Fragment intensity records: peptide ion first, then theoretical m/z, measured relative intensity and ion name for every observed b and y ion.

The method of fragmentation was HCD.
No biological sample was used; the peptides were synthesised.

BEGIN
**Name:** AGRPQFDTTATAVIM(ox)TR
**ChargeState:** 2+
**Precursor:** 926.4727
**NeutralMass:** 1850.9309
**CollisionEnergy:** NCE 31
|M/Z|rel. int.|ion|
|-----|-----|-----|
|175.119|66|y1|
|276.167|18|y2|
|285.167|89|b3|
|609.299|14|b12++|
|658.833|22|b13++|
|772.374|100|b7|
|784.393|17|y14++|
|862.443|28|y15++|
|878.476|13|y8|
|1045.506|16|b10|
|1080.572|29|y10|
|1217.591|32|b12|
|1316.659|27|b13|
|1342.667|18|y12|
|1429.743|42|b14|
|1567.778|12|y14|
END

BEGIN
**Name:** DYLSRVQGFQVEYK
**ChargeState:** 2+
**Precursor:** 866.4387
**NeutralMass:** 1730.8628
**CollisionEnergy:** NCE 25
|M/Z|rel. int.|ion|
|-----|-----|-----|
|147.113|29|y1|
|279.098|11|b2|
|310.176|100|y2|
|392.182|7|b3|
|439.219|27|y3|
|533.769|4|b9++|
|538.287|17|y4|
|597.799|20|b10++|
|635.315|9|b5|
|647.333|17|b11++|
|666.346|10|y5|
|670.852|9|y11++|
|711.854|15|b12++|
|727.394|6|y12++|
|734.383|9|b6|
|793.386|7|b13++|
|808.925|98|y13++|
|813.414|7|y6|
|862.442|25|b7|
|870.436|16|y7|
|919.463|7|b8|
|998.494|5|y8|
|1066.532|18|b9|
|1097.563|3|y9|
|1194.590|17|b10|
|1293.659|20|b11|
|1340.696|3|y11|
|1422.701|28|b12|
END

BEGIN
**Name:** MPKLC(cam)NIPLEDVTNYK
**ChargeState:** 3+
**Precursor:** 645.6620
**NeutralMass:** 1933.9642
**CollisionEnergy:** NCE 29
|M/Z|rel. int.|ion|
|-----|-----|-----|
|147.113|28|y1|
|263.137|6|y4++|
|310.176|11|y2|
|372.680|9|b6++|
|424.219|7|y3|
|429.222|14|b7++|
|470.280|6|b4|
|477.749|6|b8++|
|525.267|20|y4|
|539.774|75|y9++|
|624.335|17|y5|
|630.310|13|b5|
|739.362|28|y6|
|744.353|60|b6|
|813.405|7|b14++|
|857.437|55|b7|
|868.405|57|y7|
|902.469|17|y15++|
|981.489|31|y8|
|1078.542|100|y9|
END

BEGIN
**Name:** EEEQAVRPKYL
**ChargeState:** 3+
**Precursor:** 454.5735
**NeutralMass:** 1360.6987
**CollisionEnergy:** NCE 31
|M/Z|rel. int.|ion|
|-----|-----|-----|
|132.102|46|y1|
|259.092|14|b2|
|295.165|100|y2|
|338.711|26|y5++|
|388.245|31|y6++|
|423.260|8|y3|
|423.763|100|y7++|
|487.793|33|y8++|
|520.313|40|y4|
|534.278|6|b9++|
|616.835|5|y10++|
|676.414|64|y5|
|775.482|45|y6|
|846.520|86|y7|
|974.578|10|y8|
END

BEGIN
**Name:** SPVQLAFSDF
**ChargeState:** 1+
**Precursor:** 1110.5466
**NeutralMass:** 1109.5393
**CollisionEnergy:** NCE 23
|M/Z|rel. int.|ion|
|-----|-----|-----|
|185.092|1|b2|
|284.160|2|b3|
|368.145|1|y3|
|412.219|23|b4|
|515.214|3|y4|
|525.303|62|b5|
|586.251|3|y5|
|596.340|100|b6|
|699.335|16|y6|
|743.409|90|b7|
|827.393|23|y7|
|830.441|38|b8|
|926.462|4|y8|
|945.468|61|b9|
|1023.515|2|y9|
END

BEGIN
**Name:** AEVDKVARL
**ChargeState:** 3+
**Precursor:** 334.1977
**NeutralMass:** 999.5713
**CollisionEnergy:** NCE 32
|M/Z|rel. int.|ion|
|-----|-----|-----|
|132.102|6|y1|
|201.087|16|b2|
|229.658|1|y4++|
|288.203|5|y2|
|293.705|11|y5++|
|351.219|13|y6++|
|359.240|68|y3|
|400.753|4|y7++|
|458.309|100|y4|
|586.404|48|y5|
|701.430|55|y6|
|800.499|2|y7|
END

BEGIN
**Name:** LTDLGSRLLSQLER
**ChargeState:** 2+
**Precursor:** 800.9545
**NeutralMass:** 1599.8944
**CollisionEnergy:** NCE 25
|M/Z|rel. int.|ion|
|-----|-----|-----|
|175.119|16|y1|
|304.162|1|y2|
|330.166|2|b3|
|417.246|1|y3|
|443.250|1|b4|
|579.833|3|y10++|
|592.835|1|b11++|
|632.336|3|y5|
|636.375|100|y11++|
|693.889|5|y12++|
|743.405|2|b7|
|745.420|1|y6|
|858.504|3|y7|
|969.573|3|b9|
|1184.663|2|b11|
|1297.747|2|b12|
|1426.790|10|b13|
END

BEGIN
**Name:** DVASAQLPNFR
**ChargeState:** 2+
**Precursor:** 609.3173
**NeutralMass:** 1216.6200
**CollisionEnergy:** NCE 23
|M/Z|rel. int.|ion|
|-----|-----|-----|
|175.119|2|y1|
|215.103|38|b2|
|286.140|27|b3|
|322.187|2|y2|
|373.172|14|b4|
|387.716|3|y6++|
|423.235|4|y7++|
|436.230|3|y3|
|444.209|8|b5|
|466.751|5|y8++|
|502.270|35|y9++|
|533.283|100|y4|
|551.804|1|y10++|
|572.267|15|b6|
|646.367|40|y5|
|685.352|31|b7|
|774.426|51|y6|
|782.404|1|b8|
|845.463|32|y7|
|932.495|47|y8|
|1003.532|35|y9|
|1043.516|1|b10|
END

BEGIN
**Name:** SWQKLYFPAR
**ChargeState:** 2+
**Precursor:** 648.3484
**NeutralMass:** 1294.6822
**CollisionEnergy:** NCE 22
|M/Z|rel. int.|ion|
|-----|-----|-----|
|175.119|20|y1|
|274.119|34|b2|
|343.209|38|y3|
|402.177|38|b3|
|447.763|9|y7++|
|490.277|52|y4|
|511.793|52|y8++|
|530.272|16|b4|
|604.832|8|y9++|
|643.356|55|b5|
|653.341|100|y5|
|766.425|89|y6|
|806.420|28|b6|
|894.520|50|y7|
|953.488|22|b7|
|1022.578|23|y8|
END

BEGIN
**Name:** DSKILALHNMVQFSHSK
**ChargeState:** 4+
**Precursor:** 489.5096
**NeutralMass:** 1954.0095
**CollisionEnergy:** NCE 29
|M/Z|rel. int.|ion|
|-----|-----|-----|
|147.113|32|y1|
|203.066|7|b2|
|229.622|5|y4++|
|234.145|13|y2|
|303.156|10|y5++|
|331.161|6|b3|
|367.185|5|y6++|
|371.204|19|y3|
|405.529|9|y10+++|
|439.758|16|b8++|
|444.245|11|b4|
|458.236|51|y4|
|496.780|100|b9++|
|504.598|4|y13+++|
|539.261|9|y9++|
|542.292|10|y14+++|
|562.300|80|b10++|
|584.991|7|y15+++|
|605.304|82|y5|
|607.790|18|y10++|
|611.834|41|b11++|
|628.366|17|b6|
|664.332|6|y11++|
|675.864|15|b12++|
|699.851|9|y12++|
|733.363|25|y6|
|741.451|9|b7|
|749.398|5|b13++|
|756.393|6|y13++|
|832.431|6|y7|
END

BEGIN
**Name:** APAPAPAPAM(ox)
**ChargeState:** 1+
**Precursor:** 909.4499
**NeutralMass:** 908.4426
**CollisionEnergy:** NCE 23
|M/Z|rel. int.|ion|
|-----|-----|-----|
|166.053|1|y1|
|169.097|1|b2|
|237.090|1|y2|
|240.134|2|b3|
|334.143|23|y3|
|337.187|13|b4|
|405.180|1|y4|
|408.224|17|b5|
|502.233|100|y5|
|505.277|7|b6|
|573.270|3|y6|
|576.314|75|b7|
|670.323|96|y7|
|673.367|2|b8|
|741.360|27|y8|
|744.404|22|b9|
|838.413|7|y9|
END

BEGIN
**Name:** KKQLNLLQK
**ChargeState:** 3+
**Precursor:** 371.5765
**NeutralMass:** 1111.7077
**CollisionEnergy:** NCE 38
|M/Z|rel. int.|ion|
|-----|-----|-----|
|129.102|100|b2++|
|147.113|25|y1|
|257.197|1|b2|
|275.171|6|y2|
|388.255|7|y3|
|501.340|3|y4|
|615.382|1|y5|
|728.466|1|y6|
END

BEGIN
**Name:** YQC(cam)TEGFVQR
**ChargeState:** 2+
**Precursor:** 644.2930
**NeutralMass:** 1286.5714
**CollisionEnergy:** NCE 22
|M/Z|rel. int.|ion|
|-----|-----|-----|
|175.119|9|y1|
|292.129|100|b2|
|303.178|13|y2|
|368.193|1|y6++|
|402.246|13|y3|
|418.717|1|y7++|
|452.160|22|b3|
|498.732|14|y8++|
|549.314|5|y4|
|553.208|4|b4|
|562.761|17|y9++|
|606.336|29|y5|
|682.250|6|b5|
|735.378|15|y6|
|739.272|1|b6|
|836.426|25|y7|
|886.340|2|b7|
|985.408|2|b8|
|996.457|84|y8|
|1113.467|1|b9|
|1124.515|1|y9|
END

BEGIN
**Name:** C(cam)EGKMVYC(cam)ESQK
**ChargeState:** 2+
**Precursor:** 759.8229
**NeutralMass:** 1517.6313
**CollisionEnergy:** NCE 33
|M/Z|rel. int.|ion|
|-----|-----|-----|
|147.113|33|y1|
|275.171|14|y2|
|290.081|83|b2|
|347.102|48|b3|
|362.203|49|y3|
|475.197|23|b4|
|491.246|18|y4|
|514.704|3|b8++|
|586.776|6|y9++|
|606.237|31|b5|
|615.286|30|y10++|
|622.741|3|b10++|
|651.277|49|y5|
|679.808|5|y11++|
|705.306|42|b6|
|814.340|100|y6|
|868.369|20|b7|
|913.408|69|y7|
|1028.400|8|b8|
|1044.449|97|y8|
|1157.442|7|b9|
|1172.544|13|y9|
|1229.565|46|y10|
|1244.474|9|b10|
|1358.608|3|y11|
|1372.533|5|b11|
END